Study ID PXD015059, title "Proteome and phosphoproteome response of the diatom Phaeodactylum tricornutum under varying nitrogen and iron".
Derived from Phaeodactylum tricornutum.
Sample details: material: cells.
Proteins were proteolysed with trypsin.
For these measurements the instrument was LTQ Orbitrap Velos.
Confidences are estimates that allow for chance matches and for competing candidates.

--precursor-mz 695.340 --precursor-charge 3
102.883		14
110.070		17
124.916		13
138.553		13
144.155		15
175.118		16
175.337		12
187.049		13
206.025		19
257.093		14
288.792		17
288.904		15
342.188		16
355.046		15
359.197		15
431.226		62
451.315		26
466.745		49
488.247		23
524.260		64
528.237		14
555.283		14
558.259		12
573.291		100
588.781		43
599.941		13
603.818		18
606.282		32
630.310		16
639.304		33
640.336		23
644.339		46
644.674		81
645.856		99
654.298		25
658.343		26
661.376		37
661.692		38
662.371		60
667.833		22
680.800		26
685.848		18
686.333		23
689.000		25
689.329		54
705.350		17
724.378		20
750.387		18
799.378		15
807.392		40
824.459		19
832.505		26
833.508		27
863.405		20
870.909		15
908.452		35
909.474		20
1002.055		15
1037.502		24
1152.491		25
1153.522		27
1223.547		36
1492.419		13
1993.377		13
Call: [+304.2054]-GFGGTHADETGYVEPSR
ID confidence: confident
Modified residues: an iTRAQ 8-plex tag on the N-terminus
Molecular formula: C83[13C]7H134N25[15N]O31
Calculated mass: 2082.9914 Da
Matched intensity: 33%
From protein: AB hydrolase-1 domain-containing protein (PTTT1_LOCUS54450, A0A8J9X9G7)
Precursor neutral mass: 2082.998 Da
Order not fixed by the main ion series: G1-T5, Y12-V13, P15-S16
Fragment assignments: y1 175.118, y3 359.197, y4 488.247, y6 750.387, y7 807.392, y8 908.452, y9 1037.502, y11 1223.547, y12^2+ 680.800, b6^2+ 431.226, b7^2+ 466.745, b8^2+ 524.260, b9^2+ 588.781, b10^2+ 639.304, b14^2+ 863.405, b10-18^2+ 630.310, precursor-18^3+ 689.329, imm H 110.070